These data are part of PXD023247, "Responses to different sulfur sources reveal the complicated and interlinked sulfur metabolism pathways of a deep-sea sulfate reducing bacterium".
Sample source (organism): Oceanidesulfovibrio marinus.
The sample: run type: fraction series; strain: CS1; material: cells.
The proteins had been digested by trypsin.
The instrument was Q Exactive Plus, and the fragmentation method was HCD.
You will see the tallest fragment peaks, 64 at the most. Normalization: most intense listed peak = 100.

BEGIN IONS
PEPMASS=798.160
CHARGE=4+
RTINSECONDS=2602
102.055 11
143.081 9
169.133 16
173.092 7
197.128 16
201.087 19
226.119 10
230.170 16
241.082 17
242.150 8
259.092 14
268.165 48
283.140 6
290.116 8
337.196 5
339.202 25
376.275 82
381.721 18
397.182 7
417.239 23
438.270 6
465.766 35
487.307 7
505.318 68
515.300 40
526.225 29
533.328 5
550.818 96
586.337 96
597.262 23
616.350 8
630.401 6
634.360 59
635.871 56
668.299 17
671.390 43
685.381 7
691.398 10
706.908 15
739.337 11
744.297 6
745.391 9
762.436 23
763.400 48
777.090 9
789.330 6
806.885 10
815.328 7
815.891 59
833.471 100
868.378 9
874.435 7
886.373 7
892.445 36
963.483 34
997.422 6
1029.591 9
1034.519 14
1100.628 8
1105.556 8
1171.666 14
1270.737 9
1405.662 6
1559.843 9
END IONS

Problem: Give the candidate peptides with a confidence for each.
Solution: (tmt)-FGVSAAAPVAAVAAM(ox)PGAGGGEAAAEEEEK(tmt), confident, 99%

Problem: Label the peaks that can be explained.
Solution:
b7	833.471
y1	376.275
y2	505.318
y15 2+	815.891
y3	634.360
internal-APV	268.165
y4	763.400
y5	892.445
y6	963.483
internal-AAPV	339.202
b6	762.436
internal-EA	201.087
internal-EE-H2O	241.082
internal-PV	197.128
cleaved tag	230.170
internal-PV-CO	169.133
b11	1171.666
internal-EE	259.092
y7	1034.519
imm E	102.055
internal-PGA	226.119
b5	691.398
y15-H2O 2+	806.885
internal-AA	143.081
b12	1270.737
b15	1559.843
y4-H2O	745.391
b9	1029.591
y8	1105.556
internal-AAM(ox)	290.116
internal-VAA	242.150
b10	1100.628
y3-H2O	616.350
y5-H2O	874.435
y2-H2O	487.307
internal-PGAGGG	397.182
internal-EA-CO	173.092
internal-PVAAV	438.270
y12	1405.662
internal-PGAG	283.140
b3	533.328